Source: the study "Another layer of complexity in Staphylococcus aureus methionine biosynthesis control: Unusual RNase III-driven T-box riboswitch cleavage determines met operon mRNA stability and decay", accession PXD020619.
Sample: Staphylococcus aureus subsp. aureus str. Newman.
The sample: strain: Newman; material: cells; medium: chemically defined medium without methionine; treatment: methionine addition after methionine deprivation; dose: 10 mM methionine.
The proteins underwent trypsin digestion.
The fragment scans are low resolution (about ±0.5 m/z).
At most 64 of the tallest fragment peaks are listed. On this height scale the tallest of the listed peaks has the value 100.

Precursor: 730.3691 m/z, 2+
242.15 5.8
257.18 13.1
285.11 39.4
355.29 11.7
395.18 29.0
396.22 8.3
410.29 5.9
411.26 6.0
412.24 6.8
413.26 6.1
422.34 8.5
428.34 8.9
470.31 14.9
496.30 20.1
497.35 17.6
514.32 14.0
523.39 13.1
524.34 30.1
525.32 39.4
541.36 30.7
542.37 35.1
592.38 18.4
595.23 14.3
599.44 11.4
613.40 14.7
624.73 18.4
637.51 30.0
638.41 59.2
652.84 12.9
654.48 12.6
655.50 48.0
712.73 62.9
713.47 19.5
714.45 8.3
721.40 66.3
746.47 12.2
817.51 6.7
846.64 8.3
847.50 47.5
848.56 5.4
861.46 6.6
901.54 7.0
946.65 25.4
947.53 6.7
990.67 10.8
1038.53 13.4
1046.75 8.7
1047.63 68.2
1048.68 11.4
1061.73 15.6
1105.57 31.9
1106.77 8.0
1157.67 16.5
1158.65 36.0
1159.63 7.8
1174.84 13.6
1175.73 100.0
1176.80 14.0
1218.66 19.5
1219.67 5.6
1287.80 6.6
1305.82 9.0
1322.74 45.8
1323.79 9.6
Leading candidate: HFQTVTFEDLSK[Label:13C(6)15N(2)] (prob. 0.99)
Explained intensity: 58%; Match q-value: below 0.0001; Source protein: Formimidoylglutamase (hutG, A6QJH5); Taxon: Staphylococcus aureus; Neutral mass: 1458.724 Da
Fragment assignments:
mz,ion
242.15,y2
257.18,a2
285.11,b2
355.29,y3
395.18,b3-H2O
413.26,b3
470.31,y4
496.30,b4-H2O
514.32,b4
524.34,y9^2
599.44,y5
613.40,b5
714.45,b6
721.40,prec-H2O^2
746.47,y6
847.50,y7
848.56,y7+i
861.46,b7
946.65,y8
947.53,y8+i
990.67,b8
1047.63,y9
1048.68,y9+i
1105.57,b9
1106.77,b9+i
1157.67,y10-H2O
1158.65,y10-NH3
1159.63,y10-NH3+i
1175.73,y10
1176.80,y10+i
1218.66,b10
1219.67,b10+i
1287.80,b11-H2O
1322.74,y11
1323.79,y11+i